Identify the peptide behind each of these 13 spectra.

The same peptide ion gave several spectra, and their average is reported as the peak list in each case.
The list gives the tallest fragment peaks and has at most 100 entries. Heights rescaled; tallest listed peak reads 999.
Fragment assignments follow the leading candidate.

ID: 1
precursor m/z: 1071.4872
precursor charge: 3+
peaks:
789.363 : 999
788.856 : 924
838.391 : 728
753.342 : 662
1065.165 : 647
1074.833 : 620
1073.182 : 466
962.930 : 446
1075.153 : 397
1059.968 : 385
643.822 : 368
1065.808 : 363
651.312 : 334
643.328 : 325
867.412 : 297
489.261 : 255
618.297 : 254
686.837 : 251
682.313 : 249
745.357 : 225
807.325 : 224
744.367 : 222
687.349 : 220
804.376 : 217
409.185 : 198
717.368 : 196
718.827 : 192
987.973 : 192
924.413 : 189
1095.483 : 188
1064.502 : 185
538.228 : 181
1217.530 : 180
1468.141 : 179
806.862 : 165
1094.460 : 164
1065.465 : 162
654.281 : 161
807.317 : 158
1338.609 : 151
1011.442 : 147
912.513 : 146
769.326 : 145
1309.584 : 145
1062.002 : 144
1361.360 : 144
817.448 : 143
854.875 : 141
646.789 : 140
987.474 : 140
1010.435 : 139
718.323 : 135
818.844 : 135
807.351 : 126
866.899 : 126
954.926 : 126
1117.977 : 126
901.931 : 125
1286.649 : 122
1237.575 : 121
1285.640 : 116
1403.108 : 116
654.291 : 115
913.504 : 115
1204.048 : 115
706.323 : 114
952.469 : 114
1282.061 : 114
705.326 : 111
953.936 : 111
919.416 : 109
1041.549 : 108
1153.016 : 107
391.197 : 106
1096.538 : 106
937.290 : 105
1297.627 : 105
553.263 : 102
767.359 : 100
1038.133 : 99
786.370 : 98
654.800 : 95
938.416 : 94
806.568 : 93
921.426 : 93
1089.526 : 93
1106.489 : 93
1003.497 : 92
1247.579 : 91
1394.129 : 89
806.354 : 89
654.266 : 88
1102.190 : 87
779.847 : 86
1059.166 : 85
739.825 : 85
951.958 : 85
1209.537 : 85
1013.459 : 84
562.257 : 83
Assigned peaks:
- 409.185: y3
- 538.228: y4
- 651.312: y5
- 1094.460: y9
- 769.326: y14^2
- 818.844: y15^2
- 654.281: b7
- 646.789: b15^2
- 682.313: b16^2
- 753.342: b18^2
- 788.856: b19^2
- 838.391: b20^2
- 866.899: b21^2
- 924.413: b22^2
- 1010.435: b24^2
- 1059.968: b25^2
- 1468.141: b32^2
- 779.847: b19-H2O^2
- 1065.465: parent-H2O^3
- 1065.808: parent-NH3^3
- 789.363: b19^2 iso1
Proposed peptide: AADSHATPGGGDIAAAAAAVGDGDVNAEELEMMK (0.90)

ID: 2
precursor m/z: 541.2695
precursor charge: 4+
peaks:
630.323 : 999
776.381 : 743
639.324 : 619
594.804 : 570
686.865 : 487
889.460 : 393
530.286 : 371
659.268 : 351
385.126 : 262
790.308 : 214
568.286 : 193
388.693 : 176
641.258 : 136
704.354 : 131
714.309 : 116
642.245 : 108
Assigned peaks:
- 568.286: y5
- 639.324: y6
- 776.381: y7
- 388.693: y7^2
- 889.460: y8
- 530.286: y10^2
- 594.804: y11^2
- 630.323: y12^2
- 686.865: y13^2
- 659.268: b6
- 790.308: b7
- 641.258: b6-H2O
- 642.245: b6-NH3
Proposed peptide: AWQDTGMLAEAVLHAQAHGR (0.90)

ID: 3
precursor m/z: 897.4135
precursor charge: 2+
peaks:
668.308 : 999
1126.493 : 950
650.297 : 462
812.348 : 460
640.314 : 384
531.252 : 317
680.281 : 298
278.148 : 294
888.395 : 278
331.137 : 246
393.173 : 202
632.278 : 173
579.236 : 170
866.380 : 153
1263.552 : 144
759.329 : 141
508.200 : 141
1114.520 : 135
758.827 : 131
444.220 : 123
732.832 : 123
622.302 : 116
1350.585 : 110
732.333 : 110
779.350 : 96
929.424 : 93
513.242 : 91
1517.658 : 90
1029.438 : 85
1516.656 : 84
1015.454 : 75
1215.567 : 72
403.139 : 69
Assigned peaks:
- 278.148: y2
- 393.173: y3
- 508.200: y4
- 579.236: y5
- 680.281: y6
- 779.350: y7
- 866.380: y8
- 1029.438: y9
- 1126.493: y10
- 1263.552: y11
- 632.278: y11^2
- 1350.585: y12
- 732.333: y13^2
- 812.348: y14^2
- 331.137: b3
- 444.220: b4
- 531.252: b5
- 668.308: b6
- 1015.454: b9
- 1114.520: b10
- 1215.567: b11
- 1516.656: b14
- 758.827: b14^2
- 513.242: b5-H2O
- 650.297: b6-H2O
- 640.314: a6
- 888.395: parent-H2O^2
- 403.139: int TADD
- 732.832: y13^2 iso1
- 759.329: b14^2 iso1
- 1517.658: b14 iso1
Proposed peptide: AVC[Carbamidomethyl]LSHPYSVTADDMK (0.99)

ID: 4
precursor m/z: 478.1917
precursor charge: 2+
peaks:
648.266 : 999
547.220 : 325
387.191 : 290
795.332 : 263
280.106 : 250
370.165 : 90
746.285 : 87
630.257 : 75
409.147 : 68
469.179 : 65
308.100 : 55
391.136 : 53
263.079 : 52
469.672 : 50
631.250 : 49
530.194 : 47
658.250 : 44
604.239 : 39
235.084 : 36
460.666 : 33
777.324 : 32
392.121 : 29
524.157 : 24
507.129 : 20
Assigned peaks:
- 387.191: y3
- 547.220: y4
- 648.266: y5
- 795.332: y6
- 308.100: b2
- 409.147: b3
- 370.165: y3-NH3
- 530.194: y4-NH3
- 630.257: y5-H2O
- 777.324: y6-H2O
- 391.136: b3-H2O
- 280.106: a2
- 469.179: parent-H2O^2
- 469.672: parent-NH3^2
- 631.250: y5-H2O iso1
Proposed peptide: C[Carbamidomethyl]FTC[Carbamidomethyl]PDR (0.99)

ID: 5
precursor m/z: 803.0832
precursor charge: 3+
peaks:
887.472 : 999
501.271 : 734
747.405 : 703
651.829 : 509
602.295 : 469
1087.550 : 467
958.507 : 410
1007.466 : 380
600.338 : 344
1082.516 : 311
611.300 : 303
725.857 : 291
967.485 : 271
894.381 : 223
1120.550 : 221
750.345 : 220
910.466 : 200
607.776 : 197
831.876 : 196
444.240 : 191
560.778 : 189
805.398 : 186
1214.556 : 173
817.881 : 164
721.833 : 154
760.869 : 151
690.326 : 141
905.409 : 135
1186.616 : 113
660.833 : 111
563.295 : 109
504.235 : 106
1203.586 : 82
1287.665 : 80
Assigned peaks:
- 563.295: y5
- 887.472: y8
- 444.240: y8^2
- 958.507: y9
- 1087.550: y10
- 1186.616: y11
- 1287.665: y12
- 894.381: b9
- 1007.466: b10
- 504.235: b10^2
- 1120.550: b11
- 560.778: b11^2
- 611.300: b12^2
- 660.833: b13^2
- 760.869: b15^2
- 1203.586: b12-H2O
- 602.295: b12-H2O^2
- 651.829: b13-H2O^2
Proposed peptide: AAEEHGDLALITVEAPQVTVSEK (0.90)

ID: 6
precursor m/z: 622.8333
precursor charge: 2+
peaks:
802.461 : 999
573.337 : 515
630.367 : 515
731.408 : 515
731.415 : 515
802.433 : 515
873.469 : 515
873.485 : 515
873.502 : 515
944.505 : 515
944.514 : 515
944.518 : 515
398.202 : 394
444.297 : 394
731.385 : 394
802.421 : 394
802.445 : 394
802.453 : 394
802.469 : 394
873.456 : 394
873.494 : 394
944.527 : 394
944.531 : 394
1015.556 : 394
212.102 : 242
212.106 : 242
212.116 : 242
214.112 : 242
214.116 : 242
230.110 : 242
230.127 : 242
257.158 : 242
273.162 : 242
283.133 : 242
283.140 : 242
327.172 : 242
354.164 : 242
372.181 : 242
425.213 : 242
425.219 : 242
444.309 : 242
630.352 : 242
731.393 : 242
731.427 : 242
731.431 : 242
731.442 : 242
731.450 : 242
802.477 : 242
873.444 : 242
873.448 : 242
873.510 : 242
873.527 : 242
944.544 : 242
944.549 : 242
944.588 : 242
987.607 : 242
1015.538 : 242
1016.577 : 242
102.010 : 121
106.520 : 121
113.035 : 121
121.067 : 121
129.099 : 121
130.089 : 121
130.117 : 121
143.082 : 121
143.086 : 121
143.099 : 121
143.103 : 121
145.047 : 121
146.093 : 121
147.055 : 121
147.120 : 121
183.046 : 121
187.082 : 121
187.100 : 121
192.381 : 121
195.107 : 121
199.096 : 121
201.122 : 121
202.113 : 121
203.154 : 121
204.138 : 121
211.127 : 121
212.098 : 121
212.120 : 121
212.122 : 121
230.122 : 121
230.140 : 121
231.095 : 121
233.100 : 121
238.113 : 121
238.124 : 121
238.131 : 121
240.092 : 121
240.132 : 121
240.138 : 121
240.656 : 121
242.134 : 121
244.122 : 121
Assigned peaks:
- 444.297: y4
- 573.337: y5
- 630.352: y6
- 731.408: y7
- 802.445: y8
- 873.485: y9
- 944.514: y10
- 1015.556: y11
- 230.110: b3
- 372.181: b5
- 257.158: y2-NH3
- 212.102: b3-H2O
- 283.140: b4-H2O
- 425.213: b6-H2O
- 202.113: a3
- 214.116: int AAA
Proposed peptide: ASAAAAATGEGLVR (0.98)

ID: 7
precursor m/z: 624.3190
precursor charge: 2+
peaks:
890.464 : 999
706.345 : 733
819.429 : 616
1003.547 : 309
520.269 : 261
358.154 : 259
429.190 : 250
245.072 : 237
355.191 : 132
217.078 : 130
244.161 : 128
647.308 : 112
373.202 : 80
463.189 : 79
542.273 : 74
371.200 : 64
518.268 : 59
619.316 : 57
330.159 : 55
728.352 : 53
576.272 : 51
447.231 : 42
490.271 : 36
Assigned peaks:
- 244.161: y2
- 373.202: y3
- 520.269: y4
- 706.345: y5
- 819.429: y6
- 890.464: y7
- 1003.547: y8
- 245.072: b2
- 358.154: b3
- 429.190: b4
- 542.273: b5
- 728.352: b6
- 355.191: y3-H2O
- 217.078: a2
- 330.159: a3
- 371.200: int ALW
- 447.231: int LWF
- 463.189: int WFE
- 518.268: int ALWF
- 576.272: int LWFE
Proposed peptide: DEIALWFEPK (0.99)

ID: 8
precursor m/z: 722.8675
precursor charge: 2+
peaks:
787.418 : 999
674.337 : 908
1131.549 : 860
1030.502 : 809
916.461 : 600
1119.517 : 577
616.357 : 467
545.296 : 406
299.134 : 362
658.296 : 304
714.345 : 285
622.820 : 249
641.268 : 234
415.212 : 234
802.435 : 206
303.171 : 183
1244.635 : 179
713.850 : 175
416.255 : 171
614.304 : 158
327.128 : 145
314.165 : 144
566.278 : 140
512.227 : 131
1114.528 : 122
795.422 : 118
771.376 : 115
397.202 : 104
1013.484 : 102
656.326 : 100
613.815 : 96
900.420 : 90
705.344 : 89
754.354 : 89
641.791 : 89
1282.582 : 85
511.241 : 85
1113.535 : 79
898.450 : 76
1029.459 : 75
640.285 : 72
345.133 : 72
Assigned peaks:
- 303.171: y2
- 416.255: y3
- 545.296: y4
- 674.337: y5
- 787.418: y6
- 916.461: y7
- 1030.502: y8
- 1131.549: y9
- 566.278: y9^2
- 1244.635: y10
- 622.820: y10^2
- 314.165: b3
- 415.212: b4
- 658.296: b6
- 771.376: b7
- 900.420: b8
- 1029.459: b9
- 656.326: y5-H2O
- 898.450: y7-H2O
- 1013.484: y8-NH3
- 1113.535: y9-H2O
- 1114.528: y9-NH3
- 613.815: y10-H2O^2
- 614.304: y10-NH3^2
- 397.202: b4-H2O
- 511.241: b5-H2O
- 512.227: b5-NH3
- 640.285: b6-H2O
- 641.268: b6-NH3
- 754.354: b7-NH3
- 713.850: parent-H2O^2
- 714.345: parent-NH3^2
- 327.128: int TNE-H2O
- 345.133: int TNE
Proposed peptide: AEITNELEELQR (0.99)

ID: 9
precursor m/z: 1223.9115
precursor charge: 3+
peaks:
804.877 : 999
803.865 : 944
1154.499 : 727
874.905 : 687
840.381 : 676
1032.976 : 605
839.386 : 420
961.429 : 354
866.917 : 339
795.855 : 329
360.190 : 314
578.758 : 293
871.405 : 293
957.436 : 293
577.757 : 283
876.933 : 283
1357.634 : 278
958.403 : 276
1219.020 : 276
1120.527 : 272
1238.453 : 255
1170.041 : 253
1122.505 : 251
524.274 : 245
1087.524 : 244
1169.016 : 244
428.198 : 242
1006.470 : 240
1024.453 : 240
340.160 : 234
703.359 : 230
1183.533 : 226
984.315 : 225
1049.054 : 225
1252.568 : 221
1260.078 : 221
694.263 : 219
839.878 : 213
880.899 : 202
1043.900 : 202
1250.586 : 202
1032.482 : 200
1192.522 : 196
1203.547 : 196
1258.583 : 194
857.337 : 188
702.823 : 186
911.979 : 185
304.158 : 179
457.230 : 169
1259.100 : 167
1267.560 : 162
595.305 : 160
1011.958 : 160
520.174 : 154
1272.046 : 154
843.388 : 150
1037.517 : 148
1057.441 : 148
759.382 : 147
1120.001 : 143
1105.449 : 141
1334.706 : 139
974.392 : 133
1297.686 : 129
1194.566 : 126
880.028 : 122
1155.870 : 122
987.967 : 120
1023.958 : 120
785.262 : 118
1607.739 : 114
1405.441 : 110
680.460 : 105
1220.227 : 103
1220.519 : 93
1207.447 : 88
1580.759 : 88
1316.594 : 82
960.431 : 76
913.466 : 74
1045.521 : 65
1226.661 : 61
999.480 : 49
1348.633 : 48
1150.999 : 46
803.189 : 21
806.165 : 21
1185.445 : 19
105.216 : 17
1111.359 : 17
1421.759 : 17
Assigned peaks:
- 304.158: y2
- 694.263: y5
- 857.337: y6
- 1057.441: y8
- 1154.499: y9
- 577.757: y9^2
- 1267.560: y10
- 803.865: y13^2
- 839.386: y14^2
- 874.905: y15^2
- 1120.001: y19^2
- 958.403: b9
- 1105.449: b10
- 1250.586: y10-NH3
- 340.160: int PNQ
- 839.878: y14^2 iso1
Proposed peptide: DLGPM[Oxidation]DEAIFNLVNNVYAAPNQIPSIYDM[Oxidation]QER (0.90)

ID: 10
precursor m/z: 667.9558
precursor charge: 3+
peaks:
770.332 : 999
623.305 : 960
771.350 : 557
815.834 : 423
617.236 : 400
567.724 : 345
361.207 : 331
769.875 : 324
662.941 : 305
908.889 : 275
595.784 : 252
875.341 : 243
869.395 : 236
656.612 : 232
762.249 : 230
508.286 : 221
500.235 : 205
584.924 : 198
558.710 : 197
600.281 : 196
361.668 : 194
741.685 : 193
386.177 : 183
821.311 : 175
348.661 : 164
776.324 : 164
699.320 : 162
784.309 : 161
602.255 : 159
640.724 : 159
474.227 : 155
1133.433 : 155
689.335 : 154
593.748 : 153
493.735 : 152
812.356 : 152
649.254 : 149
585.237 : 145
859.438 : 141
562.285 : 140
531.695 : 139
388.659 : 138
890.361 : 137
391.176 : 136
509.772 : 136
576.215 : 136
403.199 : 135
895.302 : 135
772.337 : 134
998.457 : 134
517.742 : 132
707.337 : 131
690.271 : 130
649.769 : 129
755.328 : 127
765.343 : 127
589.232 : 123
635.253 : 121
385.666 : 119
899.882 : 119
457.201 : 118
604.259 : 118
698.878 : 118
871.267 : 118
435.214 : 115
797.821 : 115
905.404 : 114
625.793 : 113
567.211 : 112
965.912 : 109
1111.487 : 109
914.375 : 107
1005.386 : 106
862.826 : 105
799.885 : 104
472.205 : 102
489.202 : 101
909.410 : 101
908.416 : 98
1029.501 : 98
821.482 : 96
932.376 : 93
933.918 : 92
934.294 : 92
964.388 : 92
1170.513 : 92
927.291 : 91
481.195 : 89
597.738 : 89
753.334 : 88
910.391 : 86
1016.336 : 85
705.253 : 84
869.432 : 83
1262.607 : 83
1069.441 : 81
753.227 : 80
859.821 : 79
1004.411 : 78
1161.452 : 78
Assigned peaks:
- 361.207: y3
- 508.286: y4
- 623.305: y5
- 770.332: y6
- 385.666: y6^2
- 869.432: y7
- 435.214: y7^2
- 998.457: y8
- 815.834: y14^2
- 908.416: y16^2
- 965.912: y17^2
- 875.341: b9
- 1004.411: b10
- 1133.433: b11
- 567.211: b11^2
- 690.271: b13^2
- 821.311: b15^2
- 914.375: b17^2
- 753.334: y6-NH3
- 899.882: y16-NH3^2
- 933.918: y17-CH4SO^2
- 1069.441: b11-CH4SO
- 558.710: b11-NH3^2
- 905.404: b17-H2O^2
Proposed peptide: ADGKPGM[Oxidation]SDEEVM[Oxidation]DFVSR (0.99)

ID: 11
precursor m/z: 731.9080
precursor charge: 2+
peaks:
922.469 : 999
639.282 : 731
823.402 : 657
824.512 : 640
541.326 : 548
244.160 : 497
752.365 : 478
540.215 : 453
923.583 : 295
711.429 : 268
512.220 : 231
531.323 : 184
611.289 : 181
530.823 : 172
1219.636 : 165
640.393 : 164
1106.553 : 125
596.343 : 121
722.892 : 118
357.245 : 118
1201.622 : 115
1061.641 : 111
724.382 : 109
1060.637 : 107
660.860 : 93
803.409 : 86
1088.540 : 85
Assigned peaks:
- 244.160: y2
- 357.245: y3
- 541.326: y5
- 640.393: y6
- 711.429: y7
- 824.512: y8
- 923.583: y9
- 1060.637: y10
- 530.823: y10^2
- 596.343: y11^2
- 660.860: y12^2
- 540.215: b5
- 639.282: b6
- 752.365: b7
- 823.402: b8
- 922.469: b9
- 1106.553: b11
- 1219.636: b12
- 1088.540: b11-H2O
- 1201.622: b12-H2O
- 512.220: a5
- 611.289: a6
- 722.892: parent-H2O^2
- 531.323: y10^2 iso1
- 1061.641: y10 iso1
Proposed peptide: AAEMHVIAVPSIPK (0.99)

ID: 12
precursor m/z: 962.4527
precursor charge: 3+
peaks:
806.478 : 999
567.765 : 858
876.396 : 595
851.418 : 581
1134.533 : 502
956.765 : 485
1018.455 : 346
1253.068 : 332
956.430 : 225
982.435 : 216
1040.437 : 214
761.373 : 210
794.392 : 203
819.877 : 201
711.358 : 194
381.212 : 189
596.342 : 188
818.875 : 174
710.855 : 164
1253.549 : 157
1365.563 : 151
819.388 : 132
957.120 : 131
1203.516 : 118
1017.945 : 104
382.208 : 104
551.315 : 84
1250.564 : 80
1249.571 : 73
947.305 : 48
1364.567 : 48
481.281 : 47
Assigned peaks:
- 381.212: y3
- 551.315: y5
- 794.392: y8
- 851.418: y9
- 1134.533: y12
- 567.765: y12^2
- 1249.571: y13
- 1364.567: y14
- 1040.437: y21^2
- 596.342: b6
- 806.478: b8
- 710.855: b14^2
- 761.373: b15^2
- 818.875: b16^2
- 876.396: b17^2
- 982.435: b19^2
- 1017.945: b20^2
- 1203.516: b25^2
- 1253.068: b26^2
- 956.430: parent-H2O^3
- 956.765: parent-NH3^3
- 711.358: b14^2 iso1
- 819.388: b16^2 iso1
- 819.877: b16^2 iso2
- 1250.564: y13 iso1
- 1253.549: b26^2 iso1
Proposed peptide: ALRPTGPLPSDAEDTDDPDAGDGAAVSFK (0.90)

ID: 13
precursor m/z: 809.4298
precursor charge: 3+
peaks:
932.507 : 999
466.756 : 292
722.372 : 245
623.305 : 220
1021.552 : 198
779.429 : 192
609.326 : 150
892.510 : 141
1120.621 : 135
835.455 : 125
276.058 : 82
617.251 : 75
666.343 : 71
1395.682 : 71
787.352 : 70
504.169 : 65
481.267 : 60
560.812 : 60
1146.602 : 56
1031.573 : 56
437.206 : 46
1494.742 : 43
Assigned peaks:
- 437.206: y3
- 623.305: y5
- 722.372: y6
- 835.455: y7
- 932.507: y8
- 466.756: y8^2
- 1031.573: y9
- 1146.602: y10
- 481.267: b6
- 609.326: b7
- 666.343: b8
- 779.429: b9
- 892.510: b10
- 1021.552: b11
- 1120.621: b12
- 1395.682: b14
- 1494.742: b15
- 276.058: int C[Carbamidomethyl]D
- 504.169: int EVC[Carbamidomethyl]D
Proposed peptide: AAAGPLQGILEVC[Carbamidomethyl]DVPLVSVDFR (0.99)

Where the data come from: Material from Zea mays was analysed. Spectra were acquired by CID fragmentation.